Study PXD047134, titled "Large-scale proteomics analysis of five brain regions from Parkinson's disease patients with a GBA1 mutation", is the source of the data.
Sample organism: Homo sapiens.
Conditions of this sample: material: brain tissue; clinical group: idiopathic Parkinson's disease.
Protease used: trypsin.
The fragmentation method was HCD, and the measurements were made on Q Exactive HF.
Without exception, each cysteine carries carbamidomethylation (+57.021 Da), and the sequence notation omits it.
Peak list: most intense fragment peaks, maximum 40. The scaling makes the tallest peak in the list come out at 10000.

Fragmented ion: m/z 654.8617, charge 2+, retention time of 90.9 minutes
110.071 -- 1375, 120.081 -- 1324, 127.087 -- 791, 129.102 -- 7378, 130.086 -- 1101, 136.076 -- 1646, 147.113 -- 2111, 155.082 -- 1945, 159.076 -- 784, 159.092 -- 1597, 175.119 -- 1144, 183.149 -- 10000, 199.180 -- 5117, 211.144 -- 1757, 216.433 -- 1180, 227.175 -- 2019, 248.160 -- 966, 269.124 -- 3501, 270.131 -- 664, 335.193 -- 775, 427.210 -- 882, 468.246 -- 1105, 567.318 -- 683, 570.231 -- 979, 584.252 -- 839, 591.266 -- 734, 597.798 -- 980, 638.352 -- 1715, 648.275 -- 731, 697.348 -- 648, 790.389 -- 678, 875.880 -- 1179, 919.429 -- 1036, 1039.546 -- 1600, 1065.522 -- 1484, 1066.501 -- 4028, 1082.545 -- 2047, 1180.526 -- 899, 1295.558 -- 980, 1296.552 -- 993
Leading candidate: LLSAER[Deamidated]AVTGYK
Estimated probability: 0.40
Peak identities: 147.113 -> y1 +K, 468.246 -> y4 +TGY, 567.318 -> y5 +V, 638.352 -> y6 +A, 1082.545 -> y10, 227.175 -> b2 +LL, 129.102 -> y1-H2O, 130.086 -> y1-NH3, 1065.522 -> y10-NH3, 199.180 -> a2, 136.076 -> imm Y